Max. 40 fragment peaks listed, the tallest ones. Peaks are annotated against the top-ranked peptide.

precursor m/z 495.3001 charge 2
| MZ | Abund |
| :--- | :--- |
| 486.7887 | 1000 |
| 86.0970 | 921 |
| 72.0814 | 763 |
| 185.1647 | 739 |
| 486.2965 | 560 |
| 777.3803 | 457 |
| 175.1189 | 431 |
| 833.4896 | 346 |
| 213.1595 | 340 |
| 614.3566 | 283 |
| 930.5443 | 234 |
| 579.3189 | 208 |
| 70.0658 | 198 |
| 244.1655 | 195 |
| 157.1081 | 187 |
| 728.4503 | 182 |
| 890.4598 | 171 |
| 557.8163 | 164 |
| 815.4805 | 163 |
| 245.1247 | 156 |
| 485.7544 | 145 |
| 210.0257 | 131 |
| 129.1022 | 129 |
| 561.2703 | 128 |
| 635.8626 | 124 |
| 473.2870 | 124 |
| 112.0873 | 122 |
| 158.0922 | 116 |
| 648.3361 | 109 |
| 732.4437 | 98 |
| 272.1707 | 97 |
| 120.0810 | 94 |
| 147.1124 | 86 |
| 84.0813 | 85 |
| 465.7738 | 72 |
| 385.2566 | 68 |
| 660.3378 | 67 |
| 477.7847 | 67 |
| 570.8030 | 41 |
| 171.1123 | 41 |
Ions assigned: y1 +R (175.1189) | y6 (732.4437) | y7 +T (833.4896) | b6 (728.4503) | b7 +S (815.4805) | y1-H2O (157.1081) | y1-NH3 (158.0922) | y2-NH3 (245.1247) | p-H2O 2+ (486.2965) | p-NH3 2+ (486.7887) | imm. L/I (86.0970) | imm. R-NH3 (112.0873)
Call: RTMLLLSR
Probability correct: 99%
Elemental formula: C42H80N14O11S
Error: +0.5 ppm
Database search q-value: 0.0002
Source protein: Double-stranded RNA-specific adenosine deaminase (ADAR, P55265)
Species: Homo sapiens

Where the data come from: Species of origin: Homo sapiens. Conditions of this sample: strain: HEK-293T; material: cells. Digestion protease: trypsin. Which instrument and fragmentation? Q Exactive and HCD.